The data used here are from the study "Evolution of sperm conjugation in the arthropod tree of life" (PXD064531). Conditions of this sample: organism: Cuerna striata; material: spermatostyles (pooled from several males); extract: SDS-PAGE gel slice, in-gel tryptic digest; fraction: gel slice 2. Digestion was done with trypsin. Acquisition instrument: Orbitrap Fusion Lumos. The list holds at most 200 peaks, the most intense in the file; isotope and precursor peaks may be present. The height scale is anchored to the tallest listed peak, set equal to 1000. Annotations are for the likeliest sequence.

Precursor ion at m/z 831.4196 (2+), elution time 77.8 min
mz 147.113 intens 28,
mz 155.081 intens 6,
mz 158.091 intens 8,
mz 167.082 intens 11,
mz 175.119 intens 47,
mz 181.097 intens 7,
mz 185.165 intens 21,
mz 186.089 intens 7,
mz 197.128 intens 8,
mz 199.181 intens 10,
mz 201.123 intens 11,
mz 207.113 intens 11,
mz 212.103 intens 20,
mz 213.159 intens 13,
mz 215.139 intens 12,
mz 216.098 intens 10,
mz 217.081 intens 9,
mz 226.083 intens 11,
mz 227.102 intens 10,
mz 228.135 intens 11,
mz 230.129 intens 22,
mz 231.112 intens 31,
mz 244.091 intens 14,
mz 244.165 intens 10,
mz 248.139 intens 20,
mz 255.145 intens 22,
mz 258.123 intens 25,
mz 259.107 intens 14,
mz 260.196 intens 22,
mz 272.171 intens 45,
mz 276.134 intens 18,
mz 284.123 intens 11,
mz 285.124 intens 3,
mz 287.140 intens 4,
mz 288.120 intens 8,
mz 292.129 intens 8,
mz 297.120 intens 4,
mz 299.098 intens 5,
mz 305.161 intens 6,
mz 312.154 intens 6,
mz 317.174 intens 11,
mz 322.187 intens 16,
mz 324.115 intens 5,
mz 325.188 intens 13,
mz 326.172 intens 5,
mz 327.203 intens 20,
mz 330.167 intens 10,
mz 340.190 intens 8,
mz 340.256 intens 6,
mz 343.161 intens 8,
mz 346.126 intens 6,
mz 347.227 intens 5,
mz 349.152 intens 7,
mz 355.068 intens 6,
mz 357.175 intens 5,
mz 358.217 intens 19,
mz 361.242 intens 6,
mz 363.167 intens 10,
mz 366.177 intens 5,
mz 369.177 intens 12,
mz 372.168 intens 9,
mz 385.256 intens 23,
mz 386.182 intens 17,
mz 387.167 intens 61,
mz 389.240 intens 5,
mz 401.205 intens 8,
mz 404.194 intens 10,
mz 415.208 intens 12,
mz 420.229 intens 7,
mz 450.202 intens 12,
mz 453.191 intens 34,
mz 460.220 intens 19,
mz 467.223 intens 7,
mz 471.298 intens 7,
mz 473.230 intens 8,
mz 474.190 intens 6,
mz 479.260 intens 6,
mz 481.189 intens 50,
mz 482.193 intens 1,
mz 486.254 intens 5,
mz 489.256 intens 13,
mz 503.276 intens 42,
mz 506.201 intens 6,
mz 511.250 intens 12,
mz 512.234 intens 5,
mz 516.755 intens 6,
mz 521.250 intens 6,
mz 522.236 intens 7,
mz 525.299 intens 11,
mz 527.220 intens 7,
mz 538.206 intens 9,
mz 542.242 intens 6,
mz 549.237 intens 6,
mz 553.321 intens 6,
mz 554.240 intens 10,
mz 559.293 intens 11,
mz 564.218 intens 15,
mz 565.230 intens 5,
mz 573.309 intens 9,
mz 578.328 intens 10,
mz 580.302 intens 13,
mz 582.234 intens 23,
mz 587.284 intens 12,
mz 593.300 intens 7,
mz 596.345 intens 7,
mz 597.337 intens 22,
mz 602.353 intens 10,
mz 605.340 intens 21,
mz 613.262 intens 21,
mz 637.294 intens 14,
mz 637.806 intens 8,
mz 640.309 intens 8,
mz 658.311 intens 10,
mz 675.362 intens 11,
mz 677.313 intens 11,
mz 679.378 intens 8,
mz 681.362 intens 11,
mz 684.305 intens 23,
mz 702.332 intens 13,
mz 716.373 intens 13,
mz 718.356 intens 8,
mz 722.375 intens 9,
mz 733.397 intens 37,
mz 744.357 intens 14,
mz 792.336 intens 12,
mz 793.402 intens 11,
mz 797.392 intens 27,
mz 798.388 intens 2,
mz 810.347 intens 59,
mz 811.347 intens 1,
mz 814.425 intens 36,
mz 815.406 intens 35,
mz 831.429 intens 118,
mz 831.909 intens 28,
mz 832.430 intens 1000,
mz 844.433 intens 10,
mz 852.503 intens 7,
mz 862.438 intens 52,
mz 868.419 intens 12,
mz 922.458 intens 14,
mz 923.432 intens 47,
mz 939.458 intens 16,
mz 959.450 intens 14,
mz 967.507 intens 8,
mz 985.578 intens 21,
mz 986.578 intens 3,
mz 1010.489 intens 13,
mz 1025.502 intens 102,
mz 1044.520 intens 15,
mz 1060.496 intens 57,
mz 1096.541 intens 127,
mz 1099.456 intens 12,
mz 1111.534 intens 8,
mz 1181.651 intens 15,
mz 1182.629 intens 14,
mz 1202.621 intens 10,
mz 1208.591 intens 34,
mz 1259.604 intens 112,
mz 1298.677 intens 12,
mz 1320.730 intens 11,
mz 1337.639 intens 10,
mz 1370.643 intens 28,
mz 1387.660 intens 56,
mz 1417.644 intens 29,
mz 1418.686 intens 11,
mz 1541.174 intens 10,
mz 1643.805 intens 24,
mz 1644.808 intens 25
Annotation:
147.113	y1
260.196	y2
389.240	y3
503.276	y4
602.353	y5
852.503	y7
967.507	y8
1181.651	y10
481.189	b4
582.234	b5
810.347	b7
923.432	b8
1060.496	b9
637.294	b11++
486.254	y4-NH3
722.375	y6-NH3
564.218	b5-H2O
677.313	b6-H2O
792.336	b7-H2O
453.191	a4
554.240	a5
482.193	b4 isotope
811.347	b7 isotope
Interpretation: C[Pyro-carbamidomethyl]SIHTLDLHVNELK [0.70]
Neutral mass: 1660.825 Da